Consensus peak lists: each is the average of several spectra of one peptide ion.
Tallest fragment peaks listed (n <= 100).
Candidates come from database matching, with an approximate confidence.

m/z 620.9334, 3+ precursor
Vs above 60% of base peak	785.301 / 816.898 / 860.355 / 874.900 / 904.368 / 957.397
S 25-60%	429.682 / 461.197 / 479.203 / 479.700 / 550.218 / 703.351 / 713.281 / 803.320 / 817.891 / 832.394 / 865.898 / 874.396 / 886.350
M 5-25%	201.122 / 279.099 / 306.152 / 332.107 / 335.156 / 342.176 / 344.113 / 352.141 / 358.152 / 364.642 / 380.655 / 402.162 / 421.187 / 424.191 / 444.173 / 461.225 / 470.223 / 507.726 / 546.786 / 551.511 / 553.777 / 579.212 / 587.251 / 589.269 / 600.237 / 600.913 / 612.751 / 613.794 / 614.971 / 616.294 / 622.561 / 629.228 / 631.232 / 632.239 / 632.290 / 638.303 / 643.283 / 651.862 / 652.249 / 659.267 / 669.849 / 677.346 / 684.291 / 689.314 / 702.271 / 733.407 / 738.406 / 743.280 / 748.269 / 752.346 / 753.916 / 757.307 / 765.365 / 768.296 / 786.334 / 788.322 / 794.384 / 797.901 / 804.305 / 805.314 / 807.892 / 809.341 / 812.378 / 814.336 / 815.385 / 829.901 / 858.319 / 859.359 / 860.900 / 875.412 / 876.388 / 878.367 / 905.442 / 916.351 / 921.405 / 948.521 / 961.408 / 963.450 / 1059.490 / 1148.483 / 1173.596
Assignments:
* 306.152 = y2 +MR
* 421.187 = y3 +D
* 550.218 = y4 +E
* 713.281 = y5 +Y
* 860.355 = y6 +F
* 957.397 = y7 +P
* 479.203 = y7++
* 424.191 = b4
* 587.251 = b5 +Y
* 702.271 = b6 +D
* 803.320 = b7 +T
* 402.162 = b7++
* 904.368 = b8 +T
* 1148.483 = b10 +PF
* 785.301 = b7-H2O
* 886.350 = b8-H2O
* 444.173 = b8-NH3++
* 652.249 = PFYED internal
First choice: ASHQYDTTPFYEDMR
Confidence: near certain, 99%
Modified residues: none; Formula: C81H113N21O28S; Calculated mass: 1859.7785 Da; Explained intensity: 33%; Bonds covered: 10 of 14; Order taken from the database: A1-Q4, M14-R15

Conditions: The sample was obtained from Zea mays. How were the ions fragmented? By CID.